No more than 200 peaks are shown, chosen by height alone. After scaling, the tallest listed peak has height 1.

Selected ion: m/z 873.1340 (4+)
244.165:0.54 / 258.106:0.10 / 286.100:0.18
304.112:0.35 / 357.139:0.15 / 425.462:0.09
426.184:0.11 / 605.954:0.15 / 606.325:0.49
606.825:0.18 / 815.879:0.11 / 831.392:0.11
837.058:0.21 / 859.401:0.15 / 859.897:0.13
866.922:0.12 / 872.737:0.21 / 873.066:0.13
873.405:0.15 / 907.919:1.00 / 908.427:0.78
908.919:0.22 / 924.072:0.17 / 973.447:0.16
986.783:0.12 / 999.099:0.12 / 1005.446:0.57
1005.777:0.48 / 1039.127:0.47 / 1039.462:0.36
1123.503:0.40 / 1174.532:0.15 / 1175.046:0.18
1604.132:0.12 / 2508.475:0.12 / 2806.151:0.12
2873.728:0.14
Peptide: SDTATGGESAGHATSSQEPSGC(cam)SDQRPAEDLNIR with an M+1 precursor, 0.60 / something unlisted, 0.40
Peak identities: int(QE) 258.106, b3-H2O+ 286.100, b3+ 304.112, b4-H2O+ 357.139, y10++ 606.325, y10++ isotope 606.825, y14++ 815.879, y15++ 859.401, y15++ isotope 859.897, y16++ 907.919, y16++ isotope 908.427, y26+++ 924.072, y20++ 1123.503

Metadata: Species: Homo sapiens. Experimental condition: clinical group: rheumatoid arthritis; material: CD56+ NK cells; treatment: tocilizumab; time: 4 months; method: LC-MS/MS Q Exactive. The proteins were cleaved with trypsin. Fragmentation used: HCD.